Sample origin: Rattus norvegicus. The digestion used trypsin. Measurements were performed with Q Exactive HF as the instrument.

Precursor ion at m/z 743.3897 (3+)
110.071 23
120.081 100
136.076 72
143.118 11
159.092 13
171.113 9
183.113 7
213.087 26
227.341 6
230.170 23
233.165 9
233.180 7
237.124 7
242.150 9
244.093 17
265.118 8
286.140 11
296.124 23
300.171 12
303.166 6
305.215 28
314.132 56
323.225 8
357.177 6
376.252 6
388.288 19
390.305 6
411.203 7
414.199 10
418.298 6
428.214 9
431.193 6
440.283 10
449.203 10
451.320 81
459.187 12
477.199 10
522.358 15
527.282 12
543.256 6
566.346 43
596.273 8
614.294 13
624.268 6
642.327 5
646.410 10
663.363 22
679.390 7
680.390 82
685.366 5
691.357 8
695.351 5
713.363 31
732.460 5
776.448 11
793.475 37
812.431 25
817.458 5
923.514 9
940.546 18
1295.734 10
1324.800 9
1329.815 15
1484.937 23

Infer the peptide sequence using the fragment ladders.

The 3+ precursor ion, m/z 743.3897, has neutral mass 2227.147 Da.

y fragments, read from the C-terminus, starting with one water and one proton (19.018):
y1 451.320: +432.302 = K(+304.21)
y2 566.346: +115.026 = D
y3 680.390: +114.044 = N
y4 793.475: +113.085 = L/I
y5 940.546: +147.071 = F
Remainder from the last y ion to MH+: 1287.61 = an unread stretch

The b series is read from the N-terminus and starts from a proton (1.007):
b2 171.113: +170.106 = possibly A + V, or G + L/I
b3 286.140: +115.027 = D
b4 414.199: +128.059 = Q
b5 527.282: +113.083 = L/I
b6 713.363: +186.081 = W
b7 812.431: +99.068 = V

From b 812.431, y 940.546 and the neutral mass: 476.18 = an unread stretch

From these steps alone: [170.106 Da]DQLWV[476.18 Da]FLNDK[+304.2071]. L is written for L/I.

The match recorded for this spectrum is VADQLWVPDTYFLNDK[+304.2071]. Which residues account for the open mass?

170.106 Da is VA, whose residues add up to 170.106.
476.18 Da is PDTY, whose residues add up to 476.191.
Total: 2227.149 Da calculated, 2227.147 Da from the precursor.

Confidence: near certain, 99%
Fragment annotation:
  120.081 immonium F
  136.076 immonium Y
  143.118 a2
  159.092 immonium W
  171.113 b2
  213.087 PD internal
  237.124 TY-CO internal
  242.150 QL internal
  244.093 DQ internal
  265.118 TY internal
  286.140 b3
  300.171 LW internal
  305.215 tag ion
  357.177 DQL internal
  414.199 b4
  428.214 ADQL internal
  451.320 y1
  477.199 PDTY internal
  527.282 b5
  543.256 DQLW internal
  566.346 y2
  624.268 PDTYF internal
  663.363 y3-NH3
  680.390 y3
  685.366 a6
  695.351 b6-H2O
  713.363 b6
  776.448 y4-NH3
  793.475 y4
  812.431 b7
  923.514 y5-NH3
  940.546 y5